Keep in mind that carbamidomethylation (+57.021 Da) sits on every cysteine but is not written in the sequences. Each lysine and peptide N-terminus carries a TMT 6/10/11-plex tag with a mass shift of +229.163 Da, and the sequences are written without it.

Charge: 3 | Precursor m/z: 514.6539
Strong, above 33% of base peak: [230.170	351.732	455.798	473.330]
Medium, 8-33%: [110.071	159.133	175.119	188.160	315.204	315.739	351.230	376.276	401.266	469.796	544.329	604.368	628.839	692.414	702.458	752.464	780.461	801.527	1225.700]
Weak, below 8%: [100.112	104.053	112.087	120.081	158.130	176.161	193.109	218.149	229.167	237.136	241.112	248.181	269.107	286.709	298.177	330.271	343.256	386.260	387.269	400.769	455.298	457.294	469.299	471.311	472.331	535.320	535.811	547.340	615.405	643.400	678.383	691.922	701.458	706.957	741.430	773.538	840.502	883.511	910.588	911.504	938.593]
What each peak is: imm M at 104.05, imm H at 110.07, tag ion at 230.17, int(VH) at 237.14, int(HM-CO) at 241.11, int(HM) at 269.11, b2^2 at 351.73, y1 at 376.28, b3^2 at 401.27, b4^2 at 469.80, y2 at 473.33, b5^2 at 535.32, y3 at 604.37, b2 at 702.46, y4 at 741.43, a3 at 773.54, b3 at 801.53, y5 at 840.50, a4 at 910.59, b4 at 938.59
First choice: KDVHMPK
Match probability: 0.98
Could also be: -
Formula: C61[13C]12H123N14[15N]3O16S
Calculated mass: 1540.9368 Da
Precursor mass error: +2.0 ppm
Share of listed intensity explained: 59%
Cleavages seen: 5 of 6
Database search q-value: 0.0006
Measured neutral mass: 1540.940 Da

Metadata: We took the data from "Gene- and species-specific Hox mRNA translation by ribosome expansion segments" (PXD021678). The sample analysed here came from Mus musculus. Conditions of this sample: strain: C3H/10T1/2; material: cell lysate; extract: 4xS1m aptamer RNA pulldown, RNase A eluate. Proteins were proteolysed with trypsin. MS instrument: LTQ Orbitrap Elite | fragmentation: HCD.